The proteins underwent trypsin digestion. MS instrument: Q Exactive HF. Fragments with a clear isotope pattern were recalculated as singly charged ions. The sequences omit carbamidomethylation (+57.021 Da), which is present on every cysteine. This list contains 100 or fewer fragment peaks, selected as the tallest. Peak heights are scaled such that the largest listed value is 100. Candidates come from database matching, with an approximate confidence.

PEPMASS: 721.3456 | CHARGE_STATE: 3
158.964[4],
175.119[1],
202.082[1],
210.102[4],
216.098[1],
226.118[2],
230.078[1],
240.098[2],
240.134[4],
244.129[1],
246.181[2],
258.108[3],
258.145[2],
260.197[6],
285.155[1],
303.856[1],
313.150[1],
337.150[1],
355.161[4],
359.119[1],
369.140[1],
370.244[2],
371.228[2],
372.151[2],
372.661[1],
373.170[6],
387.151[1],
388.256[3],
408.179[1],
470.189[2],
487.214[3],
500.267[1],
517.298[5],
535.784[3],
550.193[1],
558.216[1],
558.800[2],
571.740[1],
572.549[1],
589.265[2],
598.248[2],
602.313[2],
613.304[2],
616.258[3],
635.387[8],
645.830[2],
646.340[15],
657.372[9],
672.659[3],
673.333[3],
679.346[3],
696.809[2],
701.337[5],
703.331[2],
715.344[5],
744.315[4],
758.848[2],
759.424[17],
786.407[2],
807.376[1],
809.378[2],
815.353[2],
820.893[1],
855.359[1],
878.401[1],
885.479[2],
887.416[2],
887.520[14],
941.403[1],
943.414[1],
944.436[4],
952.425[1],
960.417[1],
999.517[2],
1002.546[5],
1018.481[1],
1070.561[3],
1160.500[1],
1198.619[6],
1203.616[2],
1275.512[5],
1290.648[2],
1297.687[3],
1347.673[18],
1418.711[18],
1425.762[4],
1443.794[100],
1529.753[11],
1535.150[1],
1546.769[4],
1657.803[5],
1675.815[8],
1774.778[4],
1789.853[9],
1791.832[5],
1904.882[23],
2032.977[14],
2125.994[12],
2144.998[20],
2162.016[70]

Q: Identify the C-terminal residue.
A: The residue is lysine (K).

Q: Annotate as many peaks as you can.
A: 260.197 = y2, 388.256 = y3, 517.298 = y4, 646.340 = y5, 759.424 = y6, 887.520 = y7, 1002.546 = y8, 558.800 = y9++, 1203.616 = y10, 602.313 = y10++, 1290.648 = y11, 645.830 = y11++, 1347.673 = y12, 1418.711 = y13, 1546.769 = y14, 1675.815 = y15, 1789.853 = y16, 1904.882 = y17, 2032.977 = y18, 258.145 = b2, 373.170 = b3, 487.214 = b4, 616.258 = b5, 744.315 = b6, 372.661 = b6++, 815.353 = b7, 408.179 = b7++, 1275.512 = b12, 758.848 = b14++, 1774.778 = b16, 370.244 = y3-H2O, 371.228 = y3-NH3, 500.267 = y4-NH3, 1529.753 = y14-NH3, 1657.803 = y15-H2O, 944.436 = y17-NH3++, 240.134 = b2-H2O, 355.161 = b3-H2O, 470.189 = b4-NH3, 598.248 = b5-H2O, 941.403 = b9-H2O, 571.740 = b11-H2O++, 943.414 = b17-NH3++, 715.344 = precursor-H2O+++, 2162.016 = precursor, 202.082 = internal-SN, 216.098 = internal-AGS, 230.078 = internal-DN, 240.098 = internal-EQ-H2O, 244.129 = internal-KD, 258.108 = internal-EQ, 359.119 = internal-DNE, 369.140 = internal-EEQ-H2O, 372.151 = internal-NEQ, 387.151 = internal-EEQ

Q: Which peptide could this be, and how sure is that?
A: (+42.01)-SKDNEQAGSSNDKIEEQLK (prob. 0.99)

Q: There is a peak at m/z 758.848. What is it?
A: Ion b14++ is the peak at m/z 758.848: the first 14 residues (SKDNEQAGSSNDKI), charge 2+.

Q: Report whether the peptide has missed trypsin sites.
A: 2 missed: after K2 and K13.

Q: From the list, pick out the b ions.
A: b2, b3, b4, b5, b6, b7, b12, b14 and b16.